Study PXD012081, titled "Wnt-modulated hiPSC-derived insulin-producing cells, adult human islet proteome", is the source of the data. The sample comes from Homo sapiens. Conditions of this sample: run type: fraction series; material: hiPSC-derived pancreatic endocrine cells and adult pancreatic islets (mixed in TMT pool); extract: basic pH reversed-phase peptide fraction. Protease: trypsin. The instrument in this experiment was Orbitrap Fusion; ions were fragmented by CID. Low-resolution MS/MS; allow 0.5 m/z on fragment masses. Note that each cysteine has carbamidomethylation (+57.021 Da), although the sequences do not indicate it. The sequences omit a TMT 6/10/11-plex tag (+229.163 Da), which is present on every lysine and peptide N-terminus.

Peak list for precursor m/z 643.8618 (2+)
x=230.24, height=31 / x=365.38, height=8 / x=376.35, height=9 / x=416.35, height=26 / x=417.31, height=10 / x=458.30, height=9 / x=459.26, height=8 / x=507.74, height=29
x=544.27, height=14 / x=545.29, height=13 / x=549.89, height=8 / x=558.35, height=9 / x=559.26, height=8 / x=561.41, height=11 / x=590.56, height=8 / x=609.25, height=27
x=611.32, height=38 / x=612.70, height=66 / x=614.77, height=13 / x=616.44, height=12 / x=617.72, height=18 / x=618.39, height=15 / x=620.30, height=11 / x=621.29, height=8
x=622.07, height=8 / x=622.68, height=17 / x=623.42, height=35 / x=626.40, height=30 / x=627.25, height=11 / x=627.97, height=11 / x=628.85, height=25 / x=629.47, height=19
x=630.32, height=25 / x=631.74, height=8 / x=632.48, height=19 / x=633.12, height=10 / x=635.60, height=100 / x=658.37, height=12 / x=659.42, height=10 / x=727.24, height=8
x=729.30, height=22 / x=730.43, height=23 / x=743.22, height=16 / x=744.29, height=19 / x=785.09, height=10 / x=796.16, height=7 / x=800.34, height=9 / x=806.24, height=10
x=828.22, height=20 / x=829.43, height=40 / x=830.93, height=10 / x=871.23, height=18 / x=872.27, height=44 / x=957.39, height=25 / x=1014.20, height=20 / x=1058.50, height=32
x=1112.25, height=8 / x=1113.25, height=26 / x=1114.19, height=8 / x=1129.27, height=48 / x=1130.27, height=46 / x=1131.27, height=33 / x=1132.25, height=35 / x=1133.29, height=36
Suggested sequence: WQNAVQGVR
Conf.: very high
Lower-ranked matches: none close
Mods: only the fixed ones
Calculated mass: 1285.7094 Da
Precursor error: -0.3 ppm
Explained intensity: 24%
Organism: Homo sapiens
Measured neutral mass: 1285.709 Da
Ions assigned:
precursor-17^2 635.60
y4^2 230.24
b1 416.35
a3 630.32
b4 729.30
b5 828.22
y6 629.47
y8 871.23
y7 743.22
b2 544.27
b3 658.37
b1 iso1 417.31
y5 558.35